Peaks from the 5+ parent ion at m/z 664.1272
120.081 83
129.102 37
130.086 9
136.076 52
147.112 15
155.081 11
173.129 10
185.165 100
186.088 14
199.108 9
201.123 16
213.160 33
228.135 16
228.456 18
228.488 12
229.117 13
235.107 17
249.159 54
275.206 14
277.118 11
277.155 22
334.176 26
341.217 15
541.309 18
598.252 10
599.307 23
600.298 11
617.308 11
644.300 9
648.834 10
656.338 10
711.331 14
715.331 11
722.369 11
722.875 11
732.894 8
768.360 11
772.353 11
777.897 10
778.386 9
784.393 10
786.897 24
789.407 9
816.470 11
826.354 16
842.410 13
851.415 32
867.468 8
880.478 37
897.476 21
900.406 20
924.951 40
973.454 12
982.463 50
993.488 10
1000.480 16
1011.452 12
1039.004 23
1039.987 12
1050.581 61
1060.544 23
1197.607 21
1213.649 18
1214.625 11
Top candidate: IVQAGDKDLDGQLDFEEFVHYLQDHEKK
Confidence: 99%
Modified residues: none
Chemical formula: C148H222N38O49
Error: -1.6 ppm
Explained intensity: 67%
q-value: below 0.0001
Observed mass: 3315.600 Da
Order not shown by the fragments: I1-V2, A4-Q12, H25-E26
Fragment matches:
120.081 83 immonium F
129.102 37 y1-H2O
130.086 9 y1-NH3
136.076 52 immonium Y
147.112 15 y1
155.081 11 unknown
173.129 10 unknown
185.165 100 a2
186.088 14 internal GQ
199.108 9 unknown
201.123 16 internal DL-CO
213.160 33 b2
228.135 16 internal VQ
228.456 18 unknown
228.488 12 unknown
229.117 13 internal DL
235.107 17 unknown
249.159 54 internal YL-CO
275.206 14 y2
277.118 11 internal FE
277.155 22 internal YL
334.176 26 unknown
341.217 15 b3
541.309 18 y4
598.252 10 unknown
599.307 23 y9^2
600.298 11 unknown
617.308 11 unknown
644.300 9 unknown
648.834 10 y10^2
656.338 10 y5
711.331 14 unknown
715.331 11 unknown
722.369 11 y11^2
722.875 11 y11^2 13C
732.894 8 unknown
768.360 11 unknown
772.353 11 unknown
777.897 10 y12-H2O^2
778.386 9 y12-NH3^2
784.393 10 y6
786.897 24 y12^2
789.407 9 unknown
816.470 11 unknown
826.354 16 unknown
842.410 13 y13-H2O^2
851.415 32 y13^2
867.468 8 unknown
880.478 37 unknown
897.476 21 y7
900.406 20 unknown
924.951 40 y14^2
973.454 12 y15-H2O^2
982.463 50 y15^2
993.488 10 unknown
1000.480 16 unknown
1011.452 12 unknown
1039.004 23 y16^2
1039.987 12 unknown
1050.581 61 unknown
1060.544 23 y8
1197.607 21 y9
1213.649 18 unknown
1214.625 11 unknown

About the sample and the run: Organism of origin: Homo sapiens. Sample details: strain: HEK-293T; material: nuclear extract; extract: mNeonGreen-Trap immunoprecipitation. Protease for the digest: trypsin. The measurements used Orbitrap Exploris 480 as the mass spectrometer and HCD for fragmentation.